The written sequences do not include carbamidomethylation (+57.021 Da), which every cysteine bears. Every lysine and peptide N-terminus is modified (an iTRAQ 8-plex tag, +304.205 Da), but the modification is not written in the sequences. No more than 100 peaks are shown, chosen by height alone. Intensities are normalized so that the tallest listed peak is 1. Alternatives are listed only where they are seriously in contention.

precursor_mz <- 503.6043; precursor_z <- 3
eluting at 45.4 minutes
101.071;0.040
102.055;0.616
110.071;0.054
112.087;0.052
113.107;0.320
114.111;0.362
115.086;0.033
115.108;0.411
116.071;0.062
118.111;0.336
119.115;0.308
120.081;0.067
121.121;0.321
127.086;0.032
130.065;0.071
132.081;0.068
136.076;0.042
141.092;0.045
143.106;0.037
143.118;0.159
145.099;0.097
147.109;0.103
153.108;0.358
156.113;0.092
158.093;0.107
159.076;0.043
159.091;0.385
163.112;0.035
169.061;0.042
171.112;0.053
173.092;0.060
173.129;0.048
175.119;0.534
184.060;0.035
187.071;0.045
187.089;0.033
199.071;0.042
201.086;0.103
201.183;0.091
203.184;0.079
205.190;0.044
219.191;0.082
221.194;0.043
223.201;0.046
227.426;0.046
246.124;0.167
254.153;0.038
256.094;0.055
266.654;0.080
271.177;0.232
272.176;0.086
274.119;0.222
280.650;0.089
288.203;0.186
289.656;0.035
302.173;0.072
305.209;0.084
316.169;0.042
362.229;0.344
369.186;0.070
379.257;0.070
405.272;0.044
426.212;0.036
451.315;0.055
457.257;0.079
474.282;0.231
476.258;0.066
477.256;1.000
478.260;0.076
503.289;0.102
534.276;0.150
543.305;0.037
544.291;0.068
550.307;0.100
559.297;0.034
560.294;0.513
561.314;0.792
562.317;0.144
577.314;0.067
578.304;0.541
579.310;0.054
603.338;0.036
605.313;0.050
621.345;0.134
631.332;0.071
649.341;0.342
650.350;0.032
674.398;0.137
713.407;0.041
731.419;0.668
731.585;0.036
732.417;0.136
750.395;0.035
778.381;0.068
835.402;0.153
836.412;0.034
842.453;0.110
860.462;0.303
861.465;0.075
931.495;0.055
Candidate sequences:
- GDTAEGLSWLR (0.99)
Error: -1.8 ppm
Matched intensity: 78%
From protein: Putative hydroxypyruvate isomerase (HYI, A0A452E5Q7)
Species: Capra hircus
Measured neutral mass: 1507.791 Da
Stretches of unproven order: none
Peak labels:
175.119 → y1 +R
288.203 → y2 +L
474.282 → y3 +W
561.314 → y4 +S
674.398 → y5 +L
731.419 → y6 +G
860.462 → y7 +E
931.495 → y8 +A
362.229 → b1 +G
477.256 → b2 +D
578.304 → b3 +T
649.341 → b4 +A
778.381 → b5 +E
835.402 → b6 +G
158.093 → y1-NH3
271.177 → y2-NH3
457.257 → y3-NH3
543.305 → y4-H2O
544.291 → y4-NH3
713.407 → y6-H2O
842.453 → y7-H2O
560.294 → b3-H2O
631.332 → b4-H2O
550.307 → a3
621.345 → a4
750.395 → a5
143.118 → int(GL-CO)
159.076 → int(EG-CO)
169.061 → int(EG-H2O)
171.112 → int(GL)
173.092 → int(TA)
187.071 → int(EG)
201.086 → int(AE)
246.124 → int(SW-CO)
274.119 → int(SW)
102.055 → imm(E)
112.087 → imm(R-NH3)
159.091 → imm(W)
113.107 → tag reporter
114.111 → tag reporter
115.108 → tag reporter
118.111 → tag reporter
119.115 → tag reporter
121.121 → tag reporter
478.260 → b2 isotope
562.317 → y4 isotope
579.310 → b3 isotope
650.350 → b4 isotope
732.417 → y6 isotope
836.412 → b6 isotope
861.465 → y7 isotope

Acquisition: Sample: Capra hircus. Sample conditions: strain: Anhui white goat; material: ovary; itraq mix: prepubertal and pubertal ovaries. The digesting enzyme was trypsin. The data come from Q Exactive HF.